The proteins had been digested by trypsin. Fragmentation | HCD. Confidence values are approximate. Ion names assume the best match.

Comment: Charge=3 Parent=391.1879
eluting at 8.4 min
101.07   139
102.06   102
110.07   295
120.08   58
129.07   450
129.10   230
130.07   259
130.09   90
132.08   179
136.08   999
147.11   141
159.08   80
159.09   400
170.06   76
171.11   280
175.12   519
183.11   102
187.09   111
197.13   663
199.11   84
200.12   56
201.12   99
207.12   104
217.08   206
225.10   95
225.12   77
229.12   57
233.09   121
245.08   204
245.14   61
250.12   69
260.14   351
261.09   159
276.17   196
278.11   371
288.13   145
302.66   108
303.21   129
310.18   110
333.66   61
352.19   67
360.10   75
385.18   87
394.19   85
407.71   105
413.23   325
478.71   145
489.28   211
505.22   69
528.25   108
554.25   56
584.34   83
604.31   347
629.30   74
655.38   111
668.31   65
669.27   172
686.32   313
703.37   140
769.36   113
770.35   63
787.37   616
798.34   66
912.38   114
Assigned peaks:
y1 +R 175.12
y2 +T 276.17
y3 +H 413.23
y3 2+ 207.12
y4 +D 528.25
y5 +T 629.30
y6 +G 686.32
y7 +T 787.37
y7 2+ 394.19
b2 +PT 199.11
y6-H2O 668.31
y7-H2O 769.36
y8-NH3 2+ 478.71
a2 171.11
immonium H 110.07
immonium W 159.09
Best match: PTWTGTDHTR (prob. 0.99)
Mods: none
Calculated monoisotopic mass: 1170.5418 Da
Precursor mass error: +0.1 ppm
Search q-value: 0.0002
Peptide ends: one end was not made by the enzyme
Residues the ladder does not order: P1-T2